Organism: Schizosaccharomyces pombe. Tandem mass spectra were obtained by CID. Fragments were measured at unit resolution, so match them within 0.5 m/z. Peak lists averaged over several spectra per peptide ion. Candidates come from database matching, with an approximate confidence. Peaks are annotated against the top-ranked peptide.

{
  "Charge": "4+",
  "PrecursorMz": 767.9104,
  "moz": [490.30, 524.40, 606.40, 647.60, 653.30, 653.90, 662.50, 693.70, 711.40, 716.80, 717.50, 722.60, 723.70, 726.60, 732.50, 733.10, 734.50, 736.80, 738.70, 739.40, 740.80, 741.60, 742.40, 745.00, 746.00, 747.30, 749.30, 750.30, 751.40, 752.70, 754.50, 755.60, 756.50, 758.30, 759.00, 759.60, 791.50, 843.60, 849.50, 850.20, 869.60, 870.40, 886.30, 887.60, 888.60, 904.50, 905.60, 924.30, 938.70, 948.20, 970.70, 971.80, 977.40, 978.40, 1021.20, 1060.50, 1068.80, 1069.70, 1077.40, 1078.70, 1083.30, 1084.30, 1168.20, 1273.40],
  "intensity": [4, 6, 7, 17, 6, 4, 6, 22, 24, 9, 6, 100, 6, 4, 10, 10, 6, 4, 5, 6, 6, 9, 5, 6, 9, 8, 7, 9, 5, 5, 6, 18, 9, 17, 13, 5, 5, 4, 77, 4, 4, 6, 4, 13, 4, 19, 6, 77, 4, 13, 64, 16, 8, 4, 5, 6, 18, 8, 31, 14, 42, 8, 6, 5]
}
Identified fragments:
y20³⁺	722.60
y24³⁺	849.50
y26³⁺	924.30
y18²⁺	970.70
y20²⁺ or b20²⁺	1083.30
y9 or b9	904.50
y18³⁺	647.60
y27³⁺	948.20
b9-NH3 or y9-NH3	887.60
b5	524.40
b7	734.50
b7-NH3	717.50
y24²⁺	1273.40
b8	791.50
Peptide call: INAPQPLGLPQPDDVM(ox)LVLHTSGTTGRPK
Certainty: fairly confident
Alternatives: n/a
Mods: oxidation on M16
Monoisotopic mass: 3067.6125 Da
Intensity explained: 52%
Backbone bonds with an ion: 7 of 28
Protein match: Oxalate--CoA ligase (pcs60, O74976)
Taxon: Schizosaccharomyces pombe
Order not fixed by the main ion series: I1-N2, P4-Q5, P6-L7, P10-Q11, P12-K29